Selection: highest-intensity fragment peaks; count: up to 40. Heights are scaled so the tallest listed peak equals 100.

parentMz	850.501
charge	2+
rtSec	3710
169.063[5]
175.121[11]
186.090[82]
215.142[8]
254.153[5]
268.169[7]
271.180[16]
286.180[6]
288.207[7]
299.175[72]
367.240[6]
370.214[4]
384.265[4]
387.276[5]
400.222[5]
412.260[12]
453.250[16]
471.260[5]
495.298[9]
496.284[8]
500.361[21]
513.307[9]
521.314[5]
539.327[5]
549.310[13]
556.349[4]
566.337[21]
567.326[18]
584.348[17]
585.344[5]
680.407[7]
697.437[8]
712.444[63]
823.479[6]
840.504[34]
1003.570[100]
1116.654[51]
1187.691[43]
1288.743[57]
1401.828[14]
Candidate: ANILTAIYQPDLVIR
Match confidence: 99%
Mods: none; Theoretical neutral mass: 1698.9669 Da; Explained intensity: 92%; Taxon: Leuconostoc gasicomitatum; Precursor neutral mass: 1698.987 Da
Annotated peaks: 169.06: b2-NH3; 175.12: y1; 186.09: b2; 215.14: internal LT; 268.17: internal LTA-H2O; 271.18: a3; 286.18: internal LTA; 288.21: y2; 299.18: b3; 384.27: a4; 387.28: y3; 412.26: b4; 495.30: b5-H2O; 496.28: b5-NH3; 500.36: y4; 513.31: b5; 556.35: a6; 566.34: b6-H2O; 567.33: b6-NH3; 584.35: b6; 585.34: y10-H2O^2; 680.41: b7-NH3; 697.44: b7; 712.44: y6; 823.48: y7-NH3; 840.50: y7; 1003.57: y8; 1116.65: y9; 1187.69: y10; 1288.74: y11; 1401.83: y12

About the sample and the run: The sample: material: bacterial cells; medium: meat simulation medium; time: exponential growth phase. Proteolysis was carried out with trypsin. Spectra were acquired by HCD fragmentation; the instrument was Q Exactive HF-X.